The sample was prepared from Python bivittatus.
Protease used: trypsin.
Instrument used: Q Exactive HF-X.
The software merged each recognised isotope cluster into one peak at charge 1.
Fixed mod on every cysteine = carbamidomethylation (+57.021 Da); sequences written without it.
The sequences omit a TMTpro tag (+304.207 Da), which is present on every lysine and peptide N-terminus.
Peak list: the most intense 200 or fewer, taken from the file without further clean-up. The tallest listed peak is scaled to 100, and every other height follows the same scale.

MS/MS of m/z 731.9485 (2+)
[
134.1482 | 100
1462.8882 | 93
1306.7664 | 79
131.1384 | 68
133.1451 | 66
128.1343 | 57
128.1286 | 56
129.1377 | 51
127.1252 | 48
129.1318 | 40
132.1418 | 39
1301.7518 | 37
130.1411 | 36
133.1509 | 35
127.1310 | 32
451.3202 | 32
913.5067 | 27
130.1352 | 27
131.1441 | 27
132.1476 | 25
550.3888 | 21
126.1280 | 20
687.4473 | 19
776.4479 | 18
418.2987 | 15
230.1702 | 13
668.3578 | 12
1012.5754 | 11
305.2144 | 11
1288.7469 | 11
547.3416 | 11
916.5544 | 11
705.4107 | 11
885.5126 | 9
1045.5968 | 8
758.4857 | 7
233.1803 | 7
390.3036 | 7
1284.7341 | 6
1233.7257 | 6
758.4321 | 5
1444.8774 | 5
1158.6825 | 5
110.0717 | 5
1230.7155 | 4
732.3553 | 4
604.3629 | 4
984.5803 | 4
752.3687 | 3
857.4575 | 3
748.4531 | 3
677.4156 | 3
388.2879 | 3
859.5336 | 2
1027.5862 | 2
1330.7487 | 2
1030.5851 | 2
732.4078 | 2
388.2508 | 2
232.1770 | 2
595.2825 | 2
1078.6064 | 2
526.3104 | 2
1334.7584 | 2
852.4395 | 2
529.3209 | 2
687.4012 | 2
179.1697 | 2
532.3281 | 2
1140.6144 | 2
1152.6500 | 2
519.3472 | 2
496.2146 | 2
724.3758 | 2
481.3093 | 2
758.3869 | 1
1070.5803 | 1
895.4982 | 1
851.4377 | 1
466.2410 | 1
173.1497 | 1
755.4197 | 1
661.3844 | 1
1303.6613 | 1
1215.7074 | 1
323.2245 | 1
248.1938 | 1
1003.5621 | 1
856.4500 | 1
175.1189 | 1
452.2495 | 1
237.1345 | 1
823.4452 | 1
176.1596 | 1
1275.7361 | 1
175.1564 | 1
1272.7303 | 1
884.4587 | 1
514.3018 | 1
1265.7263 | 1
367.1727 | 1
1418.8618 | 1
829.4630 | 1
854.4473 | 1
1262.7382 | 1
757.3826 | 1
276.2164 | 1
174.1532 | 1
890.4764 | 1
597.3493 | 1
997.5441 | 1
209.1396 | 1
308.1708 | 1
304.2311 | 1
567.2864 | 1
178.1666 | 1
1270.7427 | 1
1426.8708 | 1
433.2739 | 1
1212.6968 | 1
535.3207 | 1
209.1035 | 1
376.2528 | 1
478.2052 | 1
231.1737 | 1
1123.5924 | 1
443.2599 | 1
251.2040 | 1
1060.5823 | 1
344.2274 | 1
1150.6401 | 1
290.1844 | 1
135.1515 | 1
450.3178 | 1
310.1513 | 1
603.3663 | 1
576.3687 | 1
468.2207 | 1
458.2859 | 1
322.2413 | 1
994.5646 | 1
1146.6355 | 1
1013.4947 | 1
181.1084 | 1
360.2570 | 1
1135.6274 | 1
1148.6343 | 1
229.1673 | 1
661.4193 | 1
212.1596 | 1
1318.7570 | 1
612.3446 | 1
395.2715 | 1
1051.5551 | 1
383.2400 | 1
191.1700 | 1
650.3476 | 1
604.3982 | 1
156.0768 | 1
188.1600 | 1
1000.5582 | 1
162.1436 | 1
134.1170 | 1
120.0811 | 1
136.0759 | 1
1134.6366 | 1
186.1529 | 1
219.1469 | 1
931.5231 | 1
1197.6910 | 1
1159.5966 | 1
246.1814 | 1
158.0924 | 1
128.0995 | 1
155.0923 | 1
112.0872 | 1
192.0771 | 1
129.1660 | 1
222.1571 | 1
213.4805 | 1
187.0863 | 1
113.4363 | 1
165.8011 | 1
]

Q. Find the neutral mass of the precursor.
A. The expression (m/z − 1.00728) × 2 evaluates to 1461.882 Da.

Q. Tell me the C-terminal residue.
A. Lysine, i.e. K.

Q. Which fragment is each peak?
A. 451.3202 (y(1)), 550.3888 (y(2)), 687.4473 (y(3)), 758.4857 (y(4)), 859.5336 (y(5)), 916.5544 (y(6)), 1045.5968 (y(7)), 418.2987 (b(1)), 547.3416 (b(2)), 604.3629 (b(3)), 705.4107 (b(4)), 776.4479 (b(5)), 913.5067 (b(6)), 1012.5754 (b(7)), 1027.5862 (y(7)-H2O), 514.3018 (y(7)-H2O(2+)), 687.4012 (b(4)-H2O), 758.4321 (b(5)-H2O), 895.4982 (b(6)-H2O), 994.5646 (b(7)-H2O), 390.3036 (a(1)), 519.3472 (a(2)), 576.3687 (a(3)), 677.4156 (a(4)), 748.4531 (a(5)), 885.5126 (a(6)), 984.5803 (a(7)), 1462.8882 (precursor), 308.1708 (int AHV), 310.1513 (int TAH), 367.1727 (int GTAH), 110.0717 (imm H), 305.2144 (intact tag), 126.1280 (reporter), 127.1252 (reporter), 127.1310 (reporter), 128.1286 (reporter), 128.1343 (reporter), 129.1318 (reporter), 129.1377 (reporter), 130.1352 (reporter), 130.1411 (reporter), 131.1384 (reporter), 131.1441 (reporter), 132.1418 (reporter), 132.1476 (reporter), 133.1451 (reporter), 133.1509 (reporter), 134.1482 (reporter), 135.1515 (reporter)

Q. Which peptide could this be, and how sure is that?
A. LEGTAHVK
Estimated confidence: almost certain
Competing matches: none close

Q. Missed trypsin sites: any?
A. Missed sites: 0.

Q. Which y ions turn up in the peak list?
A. y1, y2, y3, y4, y5, y6 and y7.

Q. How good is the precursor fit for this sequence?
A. Since the calculated m/z is 731.9473, the error works out to +1.6 ppm.

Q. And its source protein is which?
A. Alpha-2-macroglobulin-like protein 1 (LOC103063139, A0A9F5J6T7), residues 1364 to 1371.